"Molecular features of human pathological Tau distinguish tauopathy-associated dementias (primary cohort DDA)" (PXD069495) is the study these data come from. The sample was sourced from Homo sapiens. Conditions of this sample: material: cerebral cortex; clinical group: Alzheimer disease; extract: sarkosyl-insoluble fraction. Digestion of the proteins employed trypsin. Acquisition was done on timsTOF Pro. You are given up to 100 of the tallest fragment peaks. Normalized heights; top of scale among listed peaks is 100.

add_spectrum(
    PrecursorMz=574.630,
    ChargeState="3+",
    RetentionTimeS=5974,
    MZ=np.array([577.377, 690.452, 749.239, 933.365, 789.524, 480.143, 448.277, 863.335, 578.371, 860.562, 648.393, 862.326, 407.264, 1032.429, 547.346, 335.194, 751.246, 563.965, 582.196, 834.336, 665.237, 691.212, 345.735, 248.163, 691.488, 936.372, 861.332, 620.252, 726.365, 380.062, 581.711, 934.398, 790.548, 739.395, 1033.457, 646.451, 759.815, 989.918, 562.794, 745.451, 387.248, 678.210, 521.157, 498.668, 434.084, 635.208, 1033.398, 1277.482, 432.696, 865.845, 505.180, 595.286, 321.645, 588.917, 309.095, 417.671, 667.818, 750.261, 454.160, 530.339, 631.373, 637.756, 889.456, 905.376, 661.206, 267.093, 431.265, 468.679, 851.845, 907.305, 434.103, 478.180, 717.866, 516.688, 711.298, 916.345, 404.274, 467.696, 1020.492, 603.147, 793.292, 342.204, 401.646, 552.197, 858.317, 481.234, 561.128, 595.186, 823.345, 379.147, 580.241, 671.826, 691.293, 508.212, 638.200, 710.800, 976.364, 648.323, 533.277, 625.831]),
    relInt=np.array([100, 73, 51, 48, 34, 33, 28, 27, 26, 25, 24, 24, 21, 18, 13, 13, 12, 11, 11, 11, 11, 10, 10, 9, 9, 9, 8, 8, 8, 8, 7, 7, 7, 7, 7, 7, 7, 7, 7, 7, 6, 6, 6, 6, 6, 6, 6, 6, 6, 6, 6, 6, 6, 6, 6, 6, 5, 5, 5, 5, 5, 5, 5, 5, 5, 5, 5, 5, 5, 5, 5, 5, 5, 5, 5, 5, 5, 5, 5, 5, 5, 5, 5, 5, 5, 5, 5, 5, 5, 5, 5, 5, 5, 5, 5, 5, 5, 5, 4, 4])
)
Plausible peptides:
1. AVQQPDGLAVLGIFLK plus an iron(III) ion in place of three protons (+52.911 Da), site not determined, probability 0.40
2. other, probability 0.60
Measured neutral mass: 1720.868 Da
Annotation: 577.377 [y5]; 690.452 [y6]; 749.239 [b7]; 933.365 [b9]; 789.524 [y7]; 860.562 [y8]; 862.326 [b8]; 407.264 [y3]; 1032.429 [b10]; 834.336 [a8]; 345.735 [y6(2+)]; 431.265 [internal-LGIF]; 916.345 [b9-NH3]; 648.323 [y12(2+)]